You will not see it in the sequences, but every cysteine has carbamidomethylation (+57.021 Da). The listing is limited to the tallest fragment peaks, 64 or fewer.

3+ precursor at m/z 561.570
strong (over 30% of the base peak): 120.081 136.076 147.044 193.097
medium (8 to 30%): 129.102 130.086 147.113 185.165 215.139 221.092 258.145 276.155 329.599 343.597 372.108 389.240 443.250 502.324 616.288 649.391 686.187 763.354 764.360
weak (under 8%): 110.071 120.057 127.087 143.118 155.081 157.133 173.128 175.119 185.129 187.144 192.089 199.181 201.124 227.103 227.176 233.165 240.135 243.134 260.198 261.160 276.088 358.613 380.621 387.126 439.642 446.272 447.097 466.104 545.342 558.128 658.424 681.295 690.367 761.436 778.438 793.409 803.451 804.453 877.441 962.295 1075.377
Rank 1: GYGPEQGYEFLIEK plus an iron(III) ion in place of three protons (+52.911 Da), site not determined
Probability: 90%
Protein match: LL-diaminopimelate aminotransferase (dapL, A0A857DJM9)
Residues: 71-84
Taxon: Dehalobacter restrictus
What each peak is: 147.113 y1, 276.155 y2, 389.240 y3, 502.324 y4, 649.391 y5, 778.438 y6, 221.092 b2, 129.102 y1-H2O, 130.086 y1-NH3, 258.145 y2-H2O, 193.097 a2, 127.087 GP-CO internal, 155.081 GP internal, 199.181 LI-CO internal, 215.139 IE-CO internal, 227.176 LI internal, 233.165 FL-CO internal, 243.134 IE internal, 261.160 FL internal, 120.081 immonium F, 136.076 immonium Y

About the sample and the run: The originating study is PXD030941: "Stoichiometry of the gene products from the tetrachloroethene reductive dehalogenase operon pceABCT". Organism of origin: Dehalobacter restrictus. Protease for the digest: trypsin. Instrument and fragmentation method: Orbitrap Exploris 480, HCD.